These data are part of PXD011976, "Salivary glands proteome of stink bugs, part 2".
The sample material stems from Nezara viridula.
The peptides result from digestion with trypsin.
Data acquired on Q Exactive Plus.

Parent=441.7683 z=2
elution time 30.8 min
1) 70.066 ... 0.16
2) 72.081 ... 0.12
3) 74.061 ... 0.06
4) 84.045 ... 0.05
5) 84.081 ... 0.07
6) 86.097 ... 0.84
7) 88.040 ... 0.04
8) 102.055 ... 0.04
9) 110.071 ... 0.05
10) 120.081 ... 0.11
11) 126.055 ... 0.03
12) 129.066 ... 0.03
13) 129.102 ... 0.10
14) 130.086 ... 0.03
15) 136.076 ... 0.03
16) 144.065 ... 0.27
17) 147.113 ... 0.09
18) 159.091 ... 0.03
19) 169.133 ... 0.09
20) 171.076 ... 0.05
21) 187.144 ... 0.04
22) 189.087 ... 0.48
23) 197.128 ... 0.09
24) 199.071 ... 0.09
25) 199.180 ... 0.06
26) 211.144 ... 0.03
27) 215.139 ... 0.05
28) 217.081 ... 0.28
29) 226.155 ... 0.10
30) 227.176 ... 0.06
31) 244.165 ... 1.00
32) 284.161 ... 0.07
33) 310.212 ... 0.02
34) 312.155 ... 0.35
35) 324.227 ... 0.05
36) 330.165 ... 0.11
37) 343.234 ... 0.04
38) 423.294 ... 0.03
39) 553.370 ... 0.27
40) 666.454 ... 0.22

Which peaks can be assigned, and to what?
70.066 = imm. P, 72.081 = imm. V, 74.061 = imm. T, 84.081 = imm. K-NH3, 86.097 = imm. L/I, 88.040 = a1, 129.102 = y1-H2O, 130.086 = y1-NH3, 147.113 = y1, 169.133 = internal PV-CO, 187.144 = internal TL-CO, 189.087 = a2, 197.128 = internal PV, 199.071 = b2-H2O, 199.180 = internal LL-CO, 211.144 = internal LP, 215.139 = internal TL, 217.081 = b2, 226.155 = y2-H2O, 227.176 = internal LL, 244.165 = y2, 310.212 = internal LPV, 312.155 = b3-H2O, 324.227 = internal LLP, 330.165 = b3, 343.234 = y3, 423.294 = internal LLPV, 553.370 = y5, 666.454 = y6

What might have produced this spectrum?
DTLLPVPK (prob. 99%)

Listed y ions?
y1, y2, y3, y5 and y6.

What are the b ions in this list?
b2 and b3.